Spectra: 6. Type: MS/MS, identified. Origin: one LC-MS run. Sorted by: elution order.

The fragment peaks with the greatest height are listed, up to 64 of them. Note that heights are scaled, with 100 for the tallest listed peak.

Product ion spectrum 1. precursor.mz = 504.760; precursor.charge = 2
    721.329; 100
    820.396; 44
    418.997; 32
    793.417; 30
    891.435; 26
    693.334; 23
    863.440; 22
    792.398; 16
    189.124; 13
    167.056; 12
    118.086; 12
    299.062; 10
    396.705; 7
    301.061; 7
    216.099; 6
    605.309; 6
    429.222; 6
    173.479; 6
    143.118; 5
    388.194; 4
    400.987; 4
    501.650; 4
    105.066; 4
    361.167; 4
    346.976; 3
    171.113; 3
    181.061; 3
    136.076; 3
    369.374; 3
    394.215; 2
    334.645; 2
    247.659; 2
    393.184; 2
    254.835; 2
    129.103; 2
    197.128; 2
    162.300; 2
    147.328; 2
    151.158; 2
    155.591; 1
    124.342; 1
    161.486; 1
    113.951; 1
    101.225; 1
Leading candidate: SQGRYEVAV
Conf.: near certain
PTMs: none | Matched intensity: 69% | Precursor neutral mass: 1007.505 Da
Ions assigned: 118.086 is y1, 136.076 is imm. Y, 171.113 is y2-H2O, 189.124 is y2, 216.099 is b2, 361.167 is b6++, 429.222 is b4, 693.334 is a6, 721.329 is b6, 792.398 is a7, 793.417 is y7, 820.396 is b7, 863.440 is a8, 891.435 is b8

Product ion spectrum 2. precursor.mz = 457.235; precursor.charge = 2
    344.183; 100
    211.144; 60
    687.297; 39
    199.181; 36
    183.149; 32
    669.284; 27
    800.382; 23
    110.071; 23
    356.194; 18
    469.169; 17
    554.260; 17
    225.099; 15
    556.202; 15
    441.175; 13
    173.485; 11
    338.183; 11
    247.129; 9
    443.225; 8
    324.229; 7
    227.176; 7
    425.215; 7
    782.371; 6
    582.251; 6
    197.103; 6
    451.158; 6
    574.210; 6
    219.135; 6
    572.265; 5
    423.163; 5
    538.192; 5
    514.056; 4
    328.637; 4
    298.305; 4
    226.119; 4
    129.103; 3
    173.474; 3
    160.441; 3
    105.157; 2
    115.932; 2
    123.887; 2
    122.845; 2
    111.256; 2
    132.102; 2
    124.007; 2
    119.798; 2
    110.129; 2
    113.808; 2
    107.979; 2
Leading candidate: ILDESHSI
Conf.: near certain
PTMs: none | Matched intensity: 45% | From protein: Chromodomain-helicase-DNA-binding protein 8 (CHD8, Q9HCK8) | Position in protein: 729-736 | Organism: Homo sapiens | Precursor neutral mass: 912.455 Da
Ions assigned: 110.071 is imm. H, 132.102 is y1, 199.181 is a2, 219.135 is y2, 227.176 is b2, 338.183 is y3-H2O, 356.194 is y3, 425.215 is y4-H2O, 441.175 is ESHS internal, 443.225 is y4, 469.169 is DESH internal, 554.260 is y5-H2O, 572.265 is y5, 669.284 is y6-H2O, 687.297 is y6, 782.371 is b7, 800.382 is y7

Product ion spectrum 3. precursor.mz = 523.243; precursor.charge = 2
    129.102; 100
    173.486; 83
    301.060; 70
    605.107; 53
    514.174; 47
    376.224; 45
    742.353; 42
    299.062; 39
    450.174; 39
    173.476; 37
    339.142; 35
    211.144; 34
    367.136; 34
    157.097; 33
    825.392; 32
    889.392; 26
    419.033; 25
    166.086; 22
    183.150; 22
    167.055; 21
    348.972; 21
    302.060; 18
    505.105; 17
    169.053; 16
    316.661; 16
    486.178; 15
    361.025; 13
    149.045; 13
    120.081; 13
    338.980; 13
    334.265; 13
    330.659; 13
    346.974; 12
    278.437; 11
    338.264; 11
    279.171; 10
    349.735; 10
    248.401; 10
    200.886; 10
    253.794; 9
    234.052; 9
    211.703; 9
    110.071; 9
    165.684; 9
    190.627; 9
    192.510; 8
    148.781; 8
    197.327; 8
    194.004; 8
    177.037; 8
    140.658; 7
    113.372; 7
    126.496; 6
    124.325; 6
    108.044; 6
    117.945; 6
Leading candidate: GVM[+15.9949]GDGHPLF
Conf.: near certain
PTMs: oxidation on M3 | Matched intensity: 30% | From protein: Chromodomain-helicase-DNA-binding protein 8 (CHD8, Q9HCK8) | Position in protein: 2274-2283 | Organism: Homo sapiens | Precursor neutral mass: 1044.471 Da
Ions assigned: 110.071 is imm. H, 120.081 is imm. F, 129.102 is a2, 157.097 is b2, 166.086 is y1, 279.171 is y2, 367.136 is GDGH internal, 376.224 is y3, 742.353 is y7, 825.392 is y8-CH4SO, 889.392 is y8

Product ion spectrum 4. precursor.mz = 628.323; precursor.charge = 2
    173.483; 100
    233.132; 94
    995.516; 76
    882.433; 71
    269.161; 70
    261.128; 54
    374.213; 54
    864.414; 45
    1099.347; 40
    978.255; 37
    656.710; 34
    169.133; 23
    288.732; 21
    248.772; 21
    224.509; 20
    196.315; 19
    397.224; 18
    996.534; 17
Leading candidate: M[+15.9949]LIEEGGLQHL
Conf.: very likely
PTMs: oxidation on M1 | Matched intensity: 59% | From protein: Protein zyg-11 homolog B (ZYG11B, Q9C0D3) | Position in protein: 688-698 | Organism: Homo sapiens | Precursor neutral mass: 1254.631 Da
Ions assigned: 233.132 is a2, 261.128 is b2, 269.161 is y2, 374.213 is b3, 397.224 is y3, 864.414 is y8-H2O, 882.433 is y8, 995.516 is y9

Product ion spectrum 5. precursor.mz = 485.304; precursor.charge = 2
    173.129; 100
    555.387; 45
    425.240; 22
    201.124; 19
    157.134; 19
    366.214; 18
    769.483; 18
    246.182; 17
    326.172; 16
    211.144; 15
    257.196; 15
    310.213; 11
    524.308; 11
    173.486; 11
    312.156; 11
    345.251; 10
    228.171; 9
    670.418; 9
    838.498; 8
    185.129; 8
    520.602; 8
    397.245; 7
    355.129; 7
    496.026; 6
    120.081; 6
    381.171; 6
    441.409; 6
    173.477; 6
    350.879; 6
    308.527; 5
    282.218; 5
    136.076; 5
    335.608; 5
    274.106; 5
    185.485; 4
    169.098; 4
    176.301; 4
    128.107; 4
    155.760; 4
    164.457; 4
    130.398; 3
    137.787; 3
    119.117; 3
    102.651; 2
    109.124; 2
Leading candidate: SIVDPLVKV
Conf.: near certain
PTMs: none | Matched intensity: 59% | From protein: 1-phosphatidylinositol 4,5-bisphosphate phosphodiesterase delta-4 (PLCD4, Q9BRC7) | Position in protein: 649-657 | Organism: Homo sapiens | Precursor neutral mass: 968.593 Da
Ions assigned: 173.129 is a2, 201.124 is b2, 211.144 is PL internal, 228.171 is y2-H2O, 246.182 is y2, 310.213 is PLV internal, 312.156 is VDP internal, 326.172 is DPL internal, 345.251 is y3, 425.240 is IVDP internal, 555.387 is y5, 670.418 is y6, 769.483 is y7

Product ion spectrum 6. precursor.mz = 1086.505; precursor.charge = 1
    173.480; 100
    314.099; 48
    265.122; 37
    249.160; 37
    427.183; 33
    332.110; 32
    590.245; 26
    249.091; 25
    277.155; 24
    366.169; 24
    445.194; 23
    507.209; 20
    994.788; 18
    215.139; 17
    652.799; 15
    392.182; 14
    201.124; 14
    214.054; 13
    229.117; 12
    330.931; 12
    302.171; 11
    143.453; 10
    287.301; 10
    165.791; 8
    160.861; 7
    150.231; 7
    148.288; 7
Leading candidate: YIDDTLTM[+15.9949]V
Conf.: near certain
PTMs: oxidation on M8 | Matched intensity: 51% | From protein: Gametogenetin-binding protein 2 (GGNBP2, Q9H3C7) | Position in protein: 25-33 | Organism: Homo sapiens | Precursor neutral mass: 1085.498 Da
Ions assigned: 201.124 is y2-CH4SO, 249.160 is a2, 265.122 is y2, 277.155 is b2, 302.171 is y3-CH4SO, 314.099 is DDT-H2O internal, 332.110 is DDT internal, 366.169 is y3, 392.182 is b3, 445.194 is IDDT internal, 507.209 is b4, 590.245 is b5-H2O

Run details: In terms of species, the sample is from Homo sapiens. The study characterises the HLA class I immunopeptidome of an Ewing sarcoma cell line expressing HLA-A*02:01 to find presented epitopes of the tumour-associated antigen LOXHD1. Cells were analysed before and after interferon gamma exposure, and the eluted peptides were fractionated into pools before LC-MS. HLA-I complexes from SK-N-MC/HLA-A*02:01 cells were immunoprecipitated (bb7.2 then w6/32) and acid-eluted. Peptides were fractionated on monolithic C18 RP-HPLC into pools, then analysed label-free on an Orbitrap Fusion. The peptides were measured without protease digestion. For these measurements the instrument was Orbitrap Fusion.